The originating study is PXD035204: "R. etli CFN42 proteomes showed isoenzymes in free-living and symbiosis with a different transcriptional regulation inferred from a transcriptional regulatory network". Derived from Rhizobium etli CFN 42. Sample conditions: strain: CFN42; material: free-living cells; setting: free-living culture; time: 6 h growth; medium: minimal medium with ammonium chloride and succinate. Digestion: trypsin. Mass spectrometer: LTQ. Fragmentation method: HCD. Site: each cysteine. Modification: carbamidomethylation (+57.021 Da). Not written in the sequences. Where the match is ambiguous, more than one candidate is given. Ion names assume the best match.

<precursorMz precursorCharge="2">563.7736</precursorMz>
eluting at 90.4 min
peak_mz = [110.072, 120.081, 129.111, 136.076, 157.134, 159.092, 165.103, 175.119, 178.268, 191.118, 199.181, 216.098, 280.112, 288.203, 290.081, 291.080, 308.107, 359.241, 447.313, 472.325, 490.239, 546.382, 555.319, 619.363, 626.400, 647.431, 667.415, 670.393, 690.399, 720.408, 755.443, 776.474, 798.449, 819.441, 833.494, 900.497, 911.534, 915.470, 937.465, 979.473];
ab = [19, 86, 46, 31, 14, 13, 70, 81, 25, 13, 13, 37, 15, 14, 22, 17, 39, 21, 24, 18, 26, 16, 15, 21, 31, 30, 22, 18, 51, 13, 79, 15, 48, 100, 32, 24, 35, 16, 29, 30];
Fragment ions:
* 120.08 = imm. F
* 175.12 = y1
* 280.11 = a2
* 288.20 = y2
* 308.11 = b2
* 359.24 = y3
* 472.33 = y4
* 490.24 = y8²⁺
* 619.36 = y5
* 626.40 = y6-CH4SO
* 690.40 = y6
* 755.44 = y7-CH4SO
* 819.44 = y7
* 915.47 = y8-CH4SO
* 979.47 = y8
Leading candidate: FCEAM[Oxidation]LAIR (prob. 99%)
Calculated monoisotopic mass: 1125.5311 Da
Explained intensity: 50%
Bonds covered: 8 of 8
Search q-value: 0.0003
Source protein: Glycine dehydrogenase (decarboxylating) (gcvP, Q2K813)
Residues: 862-870
Measured neutral mass: 1125.533 Da
Order not shown by the fragments: none